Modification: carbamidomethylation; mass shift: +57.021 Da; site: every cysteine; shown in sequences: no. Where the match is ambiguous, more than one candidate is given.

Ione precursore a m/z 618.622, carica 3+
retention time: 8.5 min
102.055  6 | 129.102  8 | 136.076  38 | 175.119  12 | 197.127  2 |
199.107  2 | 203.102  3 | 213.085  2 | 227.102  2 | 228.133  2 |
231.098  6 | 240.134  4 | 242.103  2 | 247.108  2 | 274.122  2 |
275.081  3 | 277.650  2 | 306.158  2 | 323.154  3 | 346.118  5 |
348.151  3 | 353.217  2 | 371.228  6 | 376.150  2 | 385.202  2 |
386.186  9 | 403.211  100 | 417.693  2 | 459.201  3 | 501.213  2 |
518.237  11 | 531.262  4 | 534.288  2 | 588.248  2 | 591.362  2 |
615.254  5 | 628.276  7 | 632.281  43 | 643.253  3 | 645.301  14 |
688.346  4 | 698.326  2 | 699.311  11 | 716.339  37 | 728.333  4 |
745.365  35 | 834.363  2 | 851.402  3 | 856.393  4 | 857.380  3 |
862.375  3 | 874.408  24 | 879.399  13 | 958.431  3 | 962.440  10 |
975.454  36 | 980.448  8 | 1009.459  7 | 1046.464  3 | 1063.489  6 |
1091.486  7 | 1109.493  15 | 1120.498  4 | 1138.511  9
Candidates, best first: {"KEICNAYTELNDPMR": 0.99}
PTMs: only the fixed ones
Elemental formula: C77H124N22O27S2
Theoretical neutral mass: 1852.8448 Da
Explained intensity: 91%
Cleavages seen: 12 of 14
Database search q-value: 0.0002
Neutral mass: 1852.844 Da
Residues the ladder does not order: K1-I3
Assignments: 102.055 is imm(E) | 136.076 is imm(Y) | 175.119 is y1 | 203.102 is int(TE-CO) | 213.085 is int(DP) | 228.133 is int(LN) | 231.098 is int(TE) | 240.134 is b2-H2O | 274.122 is int(IC) | 275.081 is int(CN) | 306.158 is y2 | 323.154 is b5(2+) | 346.118 is int(CNA) | 353.217 is b3-H2O | 371.228 is b3 | 385.202 is y3-H2O | 386.186 is y3-NH3 | 403.211 is y3 | 459.201 is int(ICNA) | 501.213 is y4-NH3 | 518.237 is y4 | 531.262 is b4 | 615.254 is y5-NH3 | 628.276 is b5-NH3 | 632.281 is y5 | 645.301 is b5 | 688.346 is a6 | 698.326 is b6-H2O | 699.311 is b6-NH3 | 716.339 is b6 | 728.333 is y6-NH3 | 745.365 is y6 | 851.402 is a7 | 856.393 is y7-H2O | 857.380 is y7-NH3 | 862.375 is b7-NH3 | 874.408 is y7 | 879.399 is b7 | 958.431 is y8-NH3 | 962.440 is b8-H2O | 975.454 is y8 | 980.448 is b8 | 1091.486 is b9-H2O | 1109.493 is b9 | 1120.498 is y9-H2O | 1138.511 is y9

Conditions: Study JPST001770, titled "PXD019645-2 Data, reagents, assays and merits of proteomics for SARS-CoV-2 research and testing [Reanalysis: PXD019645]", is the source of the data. Digestion enzyme: trypsin. Tandem mass spectra were obtained on Orbitrap Fusion Lumos.